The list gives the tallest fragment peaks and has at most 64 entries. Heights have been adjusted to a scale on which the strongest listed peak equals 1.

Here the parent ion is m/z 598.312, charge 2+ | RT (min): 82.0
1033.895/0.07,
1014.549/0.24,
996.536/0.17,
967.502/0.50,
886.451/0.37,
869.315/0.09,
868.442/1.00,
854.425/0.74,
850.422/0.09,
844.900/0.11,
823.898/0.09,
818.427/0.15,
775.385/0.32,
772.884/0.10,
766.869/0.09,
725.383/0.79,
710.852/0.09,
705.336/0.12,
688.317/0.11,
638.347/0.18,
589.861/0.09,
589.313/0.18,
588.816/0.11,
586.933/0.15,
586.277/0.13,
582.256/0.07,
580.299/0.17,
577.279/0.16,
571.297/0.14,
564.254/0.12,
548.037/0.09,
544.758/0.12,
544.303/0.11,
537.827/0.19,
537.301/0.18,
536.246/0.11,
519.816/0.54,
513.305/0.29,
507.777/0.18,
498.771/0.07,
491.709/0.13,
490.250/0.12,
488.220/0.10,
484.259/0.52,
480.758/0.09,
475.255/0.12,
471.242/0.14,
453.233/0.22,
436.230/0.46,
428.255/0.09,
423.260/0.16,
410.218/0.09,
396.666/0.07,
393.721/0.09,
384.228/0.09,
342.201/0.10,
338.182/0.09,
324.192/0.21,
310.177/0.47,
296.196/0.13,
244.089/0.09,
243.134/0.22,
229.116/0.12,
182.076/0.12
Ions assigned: y2 +KY = 310.177; y3 +L = 423.260; y4 +N = 537.301; y5 +T = 638.347; y6 +S = 725.383; y7 +E = 854.425; y8 +I = 967.502; y8++ = 484.259; b2 +EV = 229.116; b3 +I = 342.201; b4 +E = 471.242; b8 = 886.451; b9 +K = 1014.549; b9++ = 507.777; y8-H2O++ = 475.255; b3-H2O = 324.192; b4-H2O = 453.233; b8-H2O = 868.442; b9-H2O = 996.536; b9-H2O++ = 498.771; p-H2O++ = 589.313; int(IE) = 243.134
Likeliest peptide: EVIESTNLKY (0.99)
Mods: none | Bonds covered: 8 of 9 | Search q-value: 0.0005 | Organism: Homo sapiens | Residues the ladder does not order: E1-V2

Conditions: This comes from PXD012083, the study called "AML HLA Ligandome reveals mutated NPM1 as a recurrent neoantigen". The sample derives from Homo sapiens. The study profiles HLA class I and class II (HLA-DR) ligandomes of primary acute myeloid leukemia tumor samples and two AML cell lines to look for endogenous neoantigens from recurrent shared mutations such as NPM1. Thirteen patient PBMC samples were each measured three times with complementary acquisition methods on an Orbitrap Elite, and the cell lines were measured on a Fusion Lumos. Undigested sample; no protease applied. Fragmentation was done with CID.